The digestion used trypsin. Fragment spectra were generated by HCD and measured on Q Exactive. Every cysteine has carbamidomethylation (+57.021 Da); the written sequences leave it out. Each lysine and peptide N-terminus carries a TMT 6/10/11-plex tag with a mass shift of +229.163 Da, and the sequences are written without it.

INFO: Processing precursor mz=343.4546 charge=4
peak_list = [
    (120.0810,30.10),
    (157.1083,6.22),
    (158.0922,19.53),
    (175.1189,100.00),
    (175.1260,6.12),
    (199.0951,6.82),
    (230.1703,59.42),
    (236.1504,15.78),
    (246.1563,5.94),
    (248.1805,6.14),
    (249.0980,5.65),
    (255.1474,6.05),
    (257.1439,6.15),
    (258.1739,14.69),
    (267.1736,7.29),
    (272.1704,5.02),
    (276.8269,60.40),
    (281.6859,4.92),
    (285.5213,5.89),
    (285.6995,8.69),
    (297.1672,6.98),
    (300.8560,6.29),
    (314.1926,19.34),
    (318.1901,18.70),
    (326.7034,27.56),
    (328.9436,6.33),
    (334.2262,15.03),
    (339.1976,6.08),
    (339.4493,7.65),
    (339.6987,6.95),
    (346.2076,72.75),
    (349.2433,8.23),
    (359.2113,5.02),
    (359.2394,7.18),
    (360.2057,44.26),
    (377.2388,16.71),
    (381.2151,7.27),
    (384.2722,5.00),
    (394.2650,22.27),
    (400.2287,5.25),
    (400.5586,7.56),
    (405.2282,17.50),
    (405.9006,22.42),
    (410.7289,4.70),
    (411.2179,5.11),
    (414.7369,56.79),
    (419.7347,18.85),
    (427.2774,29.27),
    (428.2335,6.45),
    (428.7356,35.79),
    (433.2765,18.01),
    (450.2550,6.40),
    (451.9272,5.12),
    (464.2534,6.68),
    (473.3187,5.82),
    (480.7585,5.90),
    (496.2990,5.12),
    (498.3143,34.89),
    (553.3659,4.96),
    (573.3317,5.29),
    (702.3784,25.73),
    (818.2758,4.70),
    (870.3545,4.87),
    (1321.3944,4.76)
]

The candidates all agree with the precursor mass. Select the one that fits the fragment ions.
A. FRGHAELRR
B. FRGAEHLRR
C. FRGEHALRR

C; FRGEHALRR.

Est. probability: 0.99
Assigned peaks:
y1	175.1189
y4++	258.1739
y5++	326.7034
y7++	419.7347
b1	377.2388
b2++	267.1736
b4++	360.2057
b5++	428.7356
b6++	464.2534
y1-H2O	157.1083
y1-NH3	158.0922
y2-NH3	314.1926
y3-NH3	427.2774
y4-NH3	498.3143
y5-NH3++	318.1901
y7-H2O++	410.7289
y7-NH3++	411.2179
b3-NH3	573.3317
b4-NH3	702.3784
a1	349.2433
precursor-NH3++++	339.1976
imm. F	120.0810
cleaved tag	230.1703
precursor-NH3++++ M+1	339.4493
precursor-NH3++++ M+2	339.6987